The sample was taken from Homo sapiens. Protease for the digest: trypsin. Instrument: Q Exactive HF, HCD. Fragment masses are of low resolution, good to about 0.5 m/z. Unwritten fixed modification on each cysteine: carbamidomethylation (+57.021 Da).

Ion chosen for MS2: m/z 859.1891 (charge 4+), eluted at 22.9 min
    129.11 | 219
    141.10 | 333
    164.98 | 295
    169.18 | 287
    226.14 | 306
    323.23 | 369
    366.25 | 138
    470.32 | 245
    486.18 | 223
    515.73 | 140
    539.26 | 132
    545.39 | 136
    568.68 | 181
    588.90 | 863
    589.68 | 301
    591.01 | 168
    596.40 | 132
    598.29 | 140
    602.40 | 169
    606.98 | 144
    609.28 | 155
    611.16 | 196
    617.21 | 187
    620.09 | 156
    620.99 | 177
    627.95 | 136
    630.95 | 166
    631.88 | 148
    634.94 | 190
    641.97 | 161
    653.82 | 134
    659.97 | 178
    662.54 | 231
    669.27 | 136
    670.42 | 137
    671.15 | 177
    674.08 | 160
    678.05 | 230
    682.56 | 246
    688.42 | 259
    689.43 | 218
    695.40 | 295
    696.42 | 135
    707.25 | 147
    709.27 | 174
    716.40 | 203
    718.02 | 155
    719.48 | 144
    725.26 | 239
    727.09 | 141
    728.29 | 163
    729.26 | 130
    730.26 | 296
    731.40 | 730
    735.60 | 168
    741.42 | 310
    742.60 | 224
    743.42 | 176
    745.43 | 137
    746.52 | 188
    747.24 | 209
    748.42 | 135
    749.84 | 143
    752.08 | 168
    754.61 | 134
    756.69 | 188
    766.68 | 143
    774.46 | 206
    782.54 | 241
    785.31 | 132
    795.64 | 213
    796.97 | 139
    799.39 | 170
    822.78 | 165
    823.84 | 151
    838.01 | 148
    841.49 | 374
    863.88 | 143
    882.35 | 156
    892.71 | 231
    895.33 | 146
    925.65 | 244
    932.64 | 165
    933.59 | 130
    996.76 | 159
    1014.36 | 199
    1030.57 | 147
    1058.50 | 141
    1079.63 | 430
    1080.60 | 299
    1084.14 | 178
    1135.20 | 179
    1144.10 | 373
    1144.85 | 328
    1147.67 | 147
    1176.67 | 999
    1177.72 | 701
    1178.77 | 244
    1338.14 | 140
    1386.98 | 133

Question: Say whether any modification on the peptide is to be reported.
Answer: Nope.

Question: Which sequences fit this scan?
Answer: APPKPGNPPPGHPGGQSSSGTSQHPPSLSPKPPTR, 99%

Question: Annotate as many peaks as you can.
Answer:
470.32,y4
598.29,y5
695.40,y6
782.54,y7
1079.63,y10
1176.67,y11
588.90,y11^2+
1144.10,y23^2+
1338.14,y27^2+
1386.98,y28^2+
169.18,b2
1147.67,b12
741.42,b8-H2O
141.10,a2
366.25,a4
696.42,y6 isotope
1080.60,y10 isotope
1177.72,y11 isotope